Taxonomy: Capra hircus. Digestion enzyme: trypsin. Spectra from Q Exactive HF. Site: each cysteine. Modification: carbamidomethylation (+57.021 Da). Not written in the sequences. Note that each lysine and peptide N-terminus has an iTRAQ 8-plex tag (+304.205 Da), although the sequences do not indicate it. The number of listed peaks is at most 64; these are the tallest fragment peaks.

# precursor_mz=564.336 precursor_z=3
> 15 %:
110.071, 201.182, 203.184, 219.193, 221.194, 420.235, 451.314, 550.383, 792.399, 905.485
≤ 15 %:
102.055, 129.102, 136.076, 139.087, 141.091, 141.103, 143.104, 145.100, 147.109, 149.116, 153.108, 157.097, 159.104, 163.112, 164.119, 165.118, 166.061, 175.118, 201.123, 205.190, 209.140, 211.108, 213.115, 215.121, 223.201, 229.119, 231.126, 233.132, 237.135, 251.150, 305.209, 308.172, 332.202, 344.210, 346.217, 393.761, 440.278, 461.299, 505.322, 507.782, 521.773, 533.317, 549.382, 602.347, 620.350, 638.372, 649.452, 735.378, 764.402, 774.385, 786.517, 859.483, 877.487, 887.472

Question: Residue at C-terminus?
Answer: It is lysine (K).

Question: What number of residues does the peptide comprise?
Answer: Peptide length = 10 residues.

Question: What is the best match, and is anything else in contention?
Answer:
1. DLSDGIHVVK (confidence 99%)

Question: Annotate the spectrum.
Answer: {"110.071": "Imm-H", "201.123": "internal-LS", "209.140": "internal-HV-CO", "237.135": "internal-HV", "251.150": "internal-IH", "305.209": "intact tag", "308.172": "internal-GIH", "393.761": "y(4)++", "420.235": "b(1)", "451.314": "y(1)", "505.322": "a(2)", "521.773": "b(7)++", "533.317": "b(2)", "550.383": "y(2)", "602.347": "b(3)-H2O", "620.350": "b(3)", "649.452": "y(3)", "735.378": "b(4)", "764.402": "a(5)", "774.385": "b(5)-H2O", "786.517": "y(4)", "792.399": "b(5)", "877.487": "a(6)", "887.472": "b(6)-H2O", "905.485": "b(6)"}

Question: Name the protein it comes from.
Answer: Cytoskeleton associated protein 4 (CKAP4, A0A452FAH1), residues 204 to 213 (not unique: other genes encoding it, 1).

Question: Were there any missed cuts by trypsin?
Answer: No.

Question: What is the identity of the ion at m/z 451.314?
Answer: Assignment for m/z 451.314: y(1), i.e. the last residue (K), charge 1+.

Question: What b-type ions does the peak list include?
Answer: b1, b2, b3, b4, b5, b6 and b7.